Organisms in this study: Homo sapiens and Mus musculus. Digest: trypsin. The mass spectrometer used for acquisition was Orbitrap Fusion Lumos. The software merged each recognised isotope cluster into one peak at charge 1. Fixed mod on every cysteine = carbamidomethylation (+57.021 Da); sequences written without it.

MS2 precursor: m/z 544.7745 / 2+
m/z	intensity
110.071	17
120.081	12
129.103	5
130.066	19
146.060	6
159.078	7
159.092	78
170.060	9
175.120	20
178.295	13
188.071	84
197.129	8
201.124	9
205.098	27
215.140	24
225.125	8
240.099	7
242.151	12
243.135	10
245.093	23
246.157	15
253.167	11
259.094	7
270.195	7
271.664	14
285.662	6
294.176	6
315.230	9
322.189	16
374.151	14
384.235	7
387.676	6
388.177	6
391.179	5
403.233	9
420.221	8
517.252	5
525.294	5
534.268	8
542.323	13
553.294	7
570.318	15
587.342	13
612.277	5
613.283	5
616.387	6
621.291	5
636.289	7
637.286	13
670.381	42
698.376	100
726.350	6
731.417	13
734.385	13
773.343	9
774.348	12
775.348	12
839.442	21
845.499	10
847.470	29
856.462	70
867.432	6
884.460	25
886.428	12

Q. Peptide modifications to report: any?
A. Negative.

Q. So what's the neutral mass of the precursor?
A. Subtract 1.00728 from the m/z and multiply the result by 2: 1087.534 Da.

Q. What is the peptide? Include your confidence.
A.
#1 LRNWQWW, probable, 95%

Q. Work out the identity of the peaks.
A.
y1	205.098
y2	391.179
b2	270.195
b3	384.235
b4	570.318
b4^2	285.662
b5	698.376
b6	884.460
b2-NH3	253.167
b4-NH3	553.294
b6-NH3	867.432
a4	542.323
a5	670.381
a6	856.462
W immonium	159.092

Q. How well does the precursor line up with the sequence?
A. theoretical_mz=544.7749; error=-0.7 ppm.

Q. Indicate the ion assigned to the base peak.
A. The peak at m/z 698.376 is assigned to b5, which represents the first 5 residues (LRNWQ), charge 1+.